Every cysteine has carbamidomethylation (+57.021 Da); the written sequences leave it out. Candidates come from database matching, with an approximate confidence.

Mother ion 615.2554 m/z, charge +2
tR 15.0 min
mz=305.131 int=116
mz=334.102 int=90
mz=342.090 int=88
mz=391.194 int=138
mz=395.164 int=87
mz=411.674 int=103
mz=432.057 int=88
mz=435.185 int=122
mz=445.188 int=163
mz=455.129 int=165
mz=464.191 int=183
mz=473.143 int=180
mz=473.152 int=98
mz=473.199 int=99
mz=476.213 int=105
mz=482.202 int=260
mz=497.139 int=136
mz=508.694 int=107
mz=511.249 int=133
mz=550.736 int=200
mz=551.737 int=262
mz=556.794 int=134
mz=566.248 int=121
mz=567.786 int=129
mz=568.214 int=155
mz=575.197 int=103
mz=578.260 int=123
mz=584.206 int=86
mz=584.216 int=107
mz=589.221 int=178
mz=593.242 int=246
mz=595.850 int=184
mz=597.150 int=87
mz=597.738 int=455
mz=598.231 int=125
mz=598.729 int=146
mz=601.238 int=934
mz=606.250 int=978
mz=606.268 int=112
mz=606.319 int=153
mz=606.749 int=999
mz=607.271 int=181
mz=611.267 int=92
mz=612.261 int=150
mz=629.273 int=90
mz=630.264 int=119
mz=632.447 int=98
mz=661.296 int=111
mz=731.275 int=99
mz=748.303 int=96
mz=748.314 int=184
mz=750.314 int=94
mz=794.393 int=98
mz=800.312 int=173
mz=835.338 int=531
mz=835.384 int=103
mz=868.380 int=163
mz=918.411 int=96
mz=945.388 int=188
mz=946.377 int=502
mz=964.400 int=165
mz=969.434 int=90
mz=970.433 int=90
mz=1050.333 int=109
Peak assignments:
601.238	y4
748.303	y5
835.338	y6
550.736	y8++
395.164	b3
482.202	b4
629.273	b5
584.216	y4-NH3
731.275	y5-NH3
945.388	y7-H2O
946.377	y7-NH3
473.199	y7-H2O++
464.191	b4-H2O
611.267	b5-H2O
606.250	precursor-H2O++
606.749	precursor-NH3++
455.129	PY(+79.97)N internal
What it could be:
#1 EHQSFPY(+79.97)NK	very strong
Modified residues: phosphorylation on Y7
Theoretical neutral mass: 1228.4914 Da
Protein's organism: Homo sapiens

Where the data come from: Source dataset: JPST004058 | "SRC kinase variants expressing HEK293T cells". Sample from Homo sapiens. Peptides were produced with trypsin as the protease.